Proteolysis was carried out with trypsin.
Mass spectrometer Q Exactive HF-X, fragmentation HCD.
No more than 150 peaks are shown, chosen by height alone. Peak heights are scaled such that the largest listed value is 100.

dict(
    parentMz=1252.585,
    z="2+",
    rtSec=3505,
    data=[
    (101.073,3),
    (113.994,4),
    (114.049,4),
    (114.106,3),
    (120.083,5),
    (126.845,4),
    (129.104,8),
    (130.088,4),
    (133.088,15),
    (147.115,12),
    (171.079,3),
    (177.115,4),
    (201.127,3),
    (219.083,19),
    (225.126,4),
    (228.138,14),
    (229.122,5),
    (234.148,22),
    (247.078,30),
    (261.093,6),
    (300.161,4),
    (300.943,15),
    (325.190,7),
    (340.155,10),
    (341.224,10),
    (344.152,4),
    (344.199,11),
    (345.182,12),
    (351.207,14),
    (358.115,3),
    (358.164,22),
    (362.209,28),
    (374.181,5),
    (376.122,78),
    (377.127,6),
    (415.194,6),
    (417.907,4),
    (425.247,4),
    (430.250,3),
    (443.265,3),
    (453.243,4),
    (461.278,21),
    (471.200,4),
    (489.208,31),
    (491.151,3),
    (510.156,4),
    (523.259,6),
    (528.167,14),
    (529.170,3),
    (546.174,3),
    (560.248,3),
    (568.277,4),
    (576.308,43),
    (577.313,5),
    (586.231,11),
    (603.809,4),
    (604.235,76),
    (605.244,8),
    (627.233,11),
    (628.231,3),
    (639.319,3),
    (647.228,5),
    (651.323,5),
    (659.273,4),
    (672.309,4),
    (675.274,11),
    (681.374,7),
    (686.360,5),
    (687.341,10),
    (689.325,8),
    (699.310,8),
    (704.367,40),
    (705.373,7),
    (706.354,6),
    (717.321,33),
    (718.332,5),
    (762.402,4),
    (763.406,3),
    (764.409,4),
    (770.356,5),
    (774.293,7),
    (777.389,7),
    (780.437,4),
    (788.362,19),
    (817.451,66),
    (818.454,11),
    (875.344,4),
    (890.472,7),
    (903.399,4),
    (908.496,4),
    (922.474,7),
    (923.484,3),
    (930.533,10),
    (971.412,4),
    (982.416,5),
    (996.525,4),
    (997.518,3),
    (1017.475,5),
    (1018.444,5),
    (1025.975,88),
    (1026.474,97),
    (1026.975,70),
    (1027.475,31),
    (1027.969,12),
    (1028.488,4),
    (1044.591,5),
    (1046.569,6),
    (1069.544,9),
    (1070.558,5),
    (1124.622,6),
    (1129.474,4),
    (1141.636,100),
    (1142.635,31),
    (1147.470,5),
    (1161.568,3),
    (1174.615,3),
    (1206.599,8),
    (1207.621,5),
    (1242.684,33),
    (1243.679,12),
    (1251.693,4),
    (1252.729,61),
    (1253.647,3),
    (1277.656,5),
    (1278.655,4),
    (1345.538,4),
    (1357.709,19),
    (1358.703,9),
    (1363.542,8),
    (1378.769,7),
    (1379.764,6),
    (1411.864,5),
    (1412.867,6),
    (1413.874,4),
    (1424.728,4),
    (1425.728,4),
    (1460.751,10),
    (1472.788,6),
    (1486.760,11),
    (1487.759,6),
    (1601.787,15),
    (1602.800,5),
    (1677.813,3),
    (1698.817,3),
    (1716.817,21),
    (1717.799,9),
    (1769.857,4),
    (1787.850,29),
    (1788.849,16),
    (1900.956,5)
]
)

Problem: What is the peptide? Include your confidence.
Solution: DMELDIADDEDTPNILQDVQSK
Posterior probability: 0.99

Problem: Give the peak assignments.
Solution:
1141.636 → y10+
376.122 → b3+
604.235 → b5+
817.451 → y7+
576.308 → y5+
704.367 → y6+
717.321 → b6+
1242.684 → y11+
489.208 → b4+
1142.635 → y10+ 13C
247.078 → b2+
1787.850 → y16+
362.209 → y3+
358.164 → int. ELD
234.148 → y2+
1716.817 → y15+
461.278 → y4+
219.083 → a2+
1357.709 → y12+
788.362 → b7+
1788.849 → y16+ 13C
1601.787 → y14+
228.138 → int. NI
1243.679 → y11+ 13C
147.115 → y1+
345.182 → y3-NH3+
1486.760 → y13+
586.231 → b5-H2O+
344.199 → y3-H2O+
818.454 → y7+ 13C
340.155 → int. ELD-H2O
687.341 → y6-NH3+
341.224 → int. NIL
930.533 → y8+
1358.703 → y12+ 13C
129.104 → y1-H2O+
605.244 → b5+ 13C
699.310 → b6-H2O+
689.325 → a6+
1363.542 → b12+
325.190 → int. PNI
705.373 → y6+ 13C
261.093 → int. ME
1487.759 → y13+ 13C
377.127 → b3+ 13C
229.122 → int. LD
686.360 → y6-H2O+
1147.470 → b10+
577.313 → y5+ 13C
374.181 → int. MEL
1044.591 → y9+
1602.800 → y14+ 13C
770.356 → b7-H2O+
130.088 → y1-NH3+
1345.538 → b12-H2O+
300.161 → int. DIA
1769.857 → y16-H2O+
471.200 → b4-H2O+
1698.817 → y15-H2O+
101.073 → imm(Q)
443.265 → y4-H2O+
201.127 → int. LD-CO
358.115 → b3-H2O+

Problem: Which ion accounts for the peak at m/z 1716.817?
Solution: The peak at m/z 1716.817 is assigned to y15+, which represents the last 15 residues (DDEDTPNILQDVQSK), charge 1+.

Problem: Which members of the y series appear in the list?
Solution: y1, y2, y3, y4, y5, y6, y7, y8, y9, y10, y11, y12, y13, y14, y15 and y16.

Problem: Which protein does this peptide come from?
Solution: Polyphosphate kinase (ppk, A0AB35G0G9, Leuconostoc gelidum), residues 229 to 250; it is shared, with other genes numbering 1.